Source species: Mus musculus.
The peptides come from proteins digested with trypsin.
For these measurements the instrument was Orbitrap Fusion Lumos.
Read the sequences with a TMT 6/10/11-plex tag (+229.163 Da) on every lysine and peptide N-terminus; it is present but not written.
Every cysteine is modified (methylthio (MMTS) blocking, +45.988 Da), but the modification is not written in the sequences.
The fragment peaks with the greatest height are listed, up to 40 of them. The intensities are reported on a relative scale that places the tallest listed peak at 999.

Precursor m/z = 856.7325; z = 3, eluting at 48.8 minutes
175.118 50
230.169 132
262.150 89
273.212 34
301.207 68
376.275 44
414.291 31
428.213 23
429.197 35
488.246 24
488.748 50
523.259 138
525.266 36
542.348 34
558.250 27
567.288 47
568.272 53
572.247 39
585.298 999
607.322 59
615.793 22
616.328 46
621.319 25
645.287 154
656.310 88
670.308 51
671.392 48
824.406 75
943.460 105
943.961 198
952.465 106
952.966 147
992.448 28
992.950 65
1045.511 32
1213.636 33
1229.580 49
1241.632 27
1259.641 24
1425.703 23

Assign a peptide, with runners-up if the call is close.
AIQECRS[Phospho]PVPPYTADPPESR
Confidence: near certain
Lower-ranked matches: n/a

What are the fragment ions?
175.118 (y1), 230.169 (whole tag), 262.150 (y2), 273.212 (a1), 301.207 (b1), 414.291 (b2), 488.246 (y4), 488.748 (b6^2+), 523.259 (b7-H3PO4^2+), 542.348 (b3), 558.250 (y10-NH3^2+), 567.288 (y5-H2O), 568.272 (y5-NH3), 572.247 (b7^2+), 585.298 (y5), 621.319 (b9-H3PO4^2+), 645.287 (internal-PPYTAD), 656.310 (y12-NH3^2+), 670.308 (b9^2+), 671.392 (b4), 943.460 (b15-H3PO4^2+), 943.961 (b15-H3PO4^2+ iso1), 992.448 (b15^2+), 992.950 (b15^2+ iso1), 1045.511 (b7-H3PO4), 1229.580 (y11), 1241.632 (b9-H3PO4), 1425.703 (y13)